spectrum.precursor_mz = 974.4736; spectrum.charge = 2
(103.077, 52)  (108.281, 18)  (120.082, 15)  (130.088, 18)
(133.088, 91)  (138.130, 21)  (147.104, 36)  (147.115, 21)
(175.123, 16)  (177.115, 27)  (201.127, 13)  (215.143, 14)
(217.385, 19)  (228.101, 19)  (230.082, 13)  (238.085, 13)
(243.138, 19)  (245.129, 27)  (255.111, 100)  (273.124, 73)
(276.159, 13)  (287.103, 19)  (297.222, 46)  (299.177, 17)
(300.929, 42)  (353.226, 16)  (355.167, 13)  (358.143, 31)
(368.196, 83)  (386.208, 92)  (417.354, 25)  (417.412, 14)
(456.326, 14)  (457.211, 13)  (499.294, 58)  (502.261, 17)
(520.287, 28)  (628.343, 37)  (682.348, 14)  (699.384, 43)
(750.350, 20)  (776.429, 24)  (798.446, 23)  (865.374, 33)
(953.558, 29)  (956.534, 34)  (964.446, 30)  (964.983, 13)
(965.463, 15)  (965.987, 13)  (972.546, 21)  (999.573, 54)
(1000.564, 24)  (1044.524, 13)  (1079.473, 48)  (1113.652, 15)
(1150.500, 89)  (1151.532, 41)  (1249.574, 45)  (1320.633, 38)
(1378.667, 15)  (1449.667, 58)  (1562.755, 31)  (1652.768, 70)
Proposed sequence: (+57.02)-NTLIEAVADVDDDLMEK - medium
Assignments: 147.115 y1, 276.159 y2, 520.287 y4, 750.350 y6, 865.374 y7, 964.446 y8, 1079.473 y9, 1150.500 y10, 1249.574 y11, 1449.667 y13, 1562.755 y14, 273.124 b2, 386.208 b3, 499.294 b4, 628.343 b5, 699.384 b6, 798.446 b7, 130.088 y1-NH3, 255.111 b2-H2O, 368.196 b3-H2O, 682.348 b6-NH3, 245.129 a2, 965.463 precursor-H2O²⁺, 215.143 int(TL), 243.138 int(IE)

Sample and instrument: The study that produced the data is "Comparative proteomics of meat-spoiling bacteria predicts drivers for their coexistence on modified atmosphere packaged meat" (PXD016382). Sample details: material: bacterial cells; medium: meat simulation medium; time: exponential growth phase. Digestion of the proteins employed trypsin. Note that the data were acquired on Q Exactive HF-X with HCD fragmentation.